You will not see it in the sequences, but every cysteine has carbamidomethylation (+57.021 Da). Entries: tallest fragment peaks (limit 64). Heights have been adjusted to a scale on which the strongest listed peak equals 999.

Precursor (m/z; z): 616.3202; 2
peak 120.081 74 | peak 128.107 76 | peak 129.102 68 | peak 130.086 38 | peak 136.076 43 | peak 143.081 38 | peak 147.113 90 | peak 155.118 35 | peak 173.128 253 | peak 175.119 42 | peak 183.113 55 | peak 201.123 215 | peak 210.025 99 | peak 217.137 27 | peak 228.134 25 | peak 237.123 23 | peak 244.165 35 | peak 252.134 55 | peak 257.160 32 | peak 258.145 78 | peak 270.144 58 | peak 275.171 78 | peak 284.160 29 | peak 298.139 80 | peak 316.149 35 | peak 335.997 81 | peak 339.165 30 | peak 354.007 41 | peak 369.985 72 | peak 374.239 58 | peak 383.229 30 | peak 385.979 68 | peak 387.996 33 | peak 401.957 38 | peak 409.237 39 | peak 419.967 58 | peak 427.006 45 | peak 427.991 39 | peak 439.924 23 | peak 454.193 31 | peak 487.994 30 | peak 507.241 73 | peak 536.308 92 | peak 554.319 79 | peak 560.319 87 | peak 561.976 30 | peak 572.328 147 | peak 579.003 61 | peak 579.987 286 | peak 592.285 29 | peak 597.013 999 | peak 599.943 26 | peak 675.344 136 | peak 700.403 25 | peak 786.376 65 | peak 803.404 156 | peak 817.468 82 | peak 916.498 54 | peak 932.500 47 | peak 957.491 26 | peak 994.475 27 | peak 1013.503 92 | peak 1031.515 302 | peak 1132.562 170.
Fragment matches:
y8 1031.52
a2 173.13
b2 201.12
y9 1132.56
y6 803.40
y5 675.34
y8-H2O 1013.50
y1 147.11
y4 560.32
b3-H2O 298.14
y2-NH3 258.15
y2 275.17
y1-H2O 129.10
y6-NH3 786.38
y3 374.24
b2-H2O 183.11
y1-NH3 130.09
b3 316.15
y2-H2O 257.16
Interpretation: VTS(fo)IQDWVQK (90%)
Formula: C55H86N14O18
Calculated monoisotopic mass: 1230.6245 Da
Error: +1.1 ppm
Intensity explained: 38%
Backbone bonds with an ion: 9 of 9
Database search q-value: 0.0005
Taxon: Homo sapiens

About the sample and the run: Organism: Homo sapiens. Experimental condition: material: laser-microdissected glomeruli from FFPE kidney allograft biopsy. The protease used was trypsin. The mass spectrometer used for acquisition was Orbitrap Fusion Lumos.